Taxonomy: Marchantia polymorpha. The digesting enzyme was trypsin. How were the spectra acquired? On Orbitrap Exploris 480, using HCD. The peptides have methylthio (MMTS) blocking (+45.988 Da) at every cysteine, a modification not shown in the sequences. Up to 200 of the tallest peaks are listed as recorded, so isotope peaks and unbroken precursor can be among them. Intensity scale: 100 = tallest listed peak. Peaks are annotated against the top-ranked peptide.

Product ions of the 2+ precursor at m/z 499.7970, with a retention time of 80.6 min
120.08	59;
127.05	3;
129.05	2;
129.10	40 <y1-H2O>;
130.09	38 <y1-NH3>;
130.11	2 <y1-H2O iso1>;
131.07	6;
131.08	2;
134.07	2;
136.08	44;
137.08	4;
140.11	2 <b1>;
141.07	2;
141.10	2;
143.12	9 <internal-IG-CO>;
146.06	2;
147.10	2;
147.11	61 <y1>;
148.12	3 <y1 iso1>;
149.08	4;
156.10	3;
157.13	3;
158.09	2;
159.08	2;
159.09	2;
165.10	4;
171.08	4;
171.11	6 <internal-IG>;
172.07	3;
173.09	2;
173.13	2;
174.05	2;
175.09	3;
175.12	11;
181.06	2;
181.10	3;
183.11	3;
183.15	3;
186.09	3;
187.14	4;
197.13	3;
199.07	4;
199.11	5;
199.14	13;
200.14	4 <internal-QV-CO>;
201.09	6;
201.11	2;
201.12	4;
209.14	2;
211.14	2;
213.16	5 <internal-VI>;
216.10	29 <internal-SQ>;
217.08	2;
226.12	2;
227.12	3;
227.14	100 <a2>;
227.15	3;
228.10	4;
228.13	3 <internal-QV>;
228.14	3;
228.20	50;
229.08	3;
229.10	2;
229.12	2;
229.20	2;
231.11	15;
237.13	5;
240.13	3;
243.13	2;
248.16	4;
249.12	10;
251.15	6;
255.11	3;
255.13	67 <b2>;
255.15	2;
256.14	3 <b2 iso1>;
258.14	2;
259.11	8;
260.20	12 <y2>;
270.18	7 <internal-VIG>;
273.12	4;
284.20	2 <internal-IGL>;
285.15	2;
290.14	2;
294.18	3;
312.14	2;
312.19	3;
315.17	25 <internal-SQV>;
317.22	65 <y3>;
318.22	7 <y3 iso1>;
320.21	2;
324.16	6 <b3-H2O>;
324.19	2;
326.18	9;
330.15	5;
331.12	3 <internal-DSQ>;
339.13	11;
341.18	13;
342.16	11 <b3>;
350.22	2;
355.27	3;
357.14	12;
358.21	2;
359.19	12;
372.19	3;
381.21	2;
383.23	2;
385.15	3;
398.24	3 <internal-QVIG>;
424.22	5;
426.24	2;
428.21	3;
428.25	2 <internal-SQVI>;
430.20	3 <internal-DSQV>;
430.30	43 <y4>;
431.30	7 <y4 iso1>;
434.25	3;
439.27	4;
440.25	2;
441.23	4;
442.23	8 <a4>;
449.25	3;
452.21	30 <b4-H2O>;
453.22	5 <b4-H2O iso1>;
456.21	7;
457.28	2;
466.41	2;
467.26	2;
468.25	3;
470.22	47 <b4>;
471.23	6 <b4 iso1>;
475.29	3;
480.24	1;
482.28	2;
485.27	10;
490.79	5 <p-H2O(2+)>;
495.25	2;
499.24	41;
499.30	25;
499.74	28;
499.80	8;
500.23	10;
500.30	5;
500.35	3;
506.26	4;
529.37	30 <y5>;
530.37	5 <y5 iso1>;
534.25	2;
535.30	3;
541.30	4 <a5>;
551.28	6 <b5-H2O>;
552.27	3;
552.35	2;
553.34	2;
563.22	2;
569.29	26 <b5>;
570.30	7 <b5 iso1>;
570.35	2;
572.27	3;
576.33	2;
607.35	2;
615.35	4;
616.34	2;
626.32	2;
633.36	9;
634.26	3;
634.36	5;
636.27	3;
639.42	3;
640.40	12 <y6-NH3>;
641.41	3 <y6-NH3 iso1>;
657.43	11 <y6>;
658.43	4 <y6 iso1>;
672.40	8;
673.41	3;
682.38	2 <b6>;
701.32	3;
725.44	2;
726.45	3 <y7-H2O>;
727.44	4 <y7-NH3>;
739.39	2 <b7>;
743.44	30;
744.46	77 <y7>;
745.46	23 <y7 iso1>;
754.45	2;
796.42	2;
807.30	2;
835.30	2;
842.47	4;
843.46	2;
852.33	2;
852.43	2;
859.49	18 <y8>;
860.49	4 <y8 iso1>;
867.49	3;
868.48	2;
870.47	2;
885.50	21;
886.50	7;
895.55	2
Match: (+26)-LDSQVIGLK
Reliability: moderate, 75%
Precursor neutral mass: 997.579 Da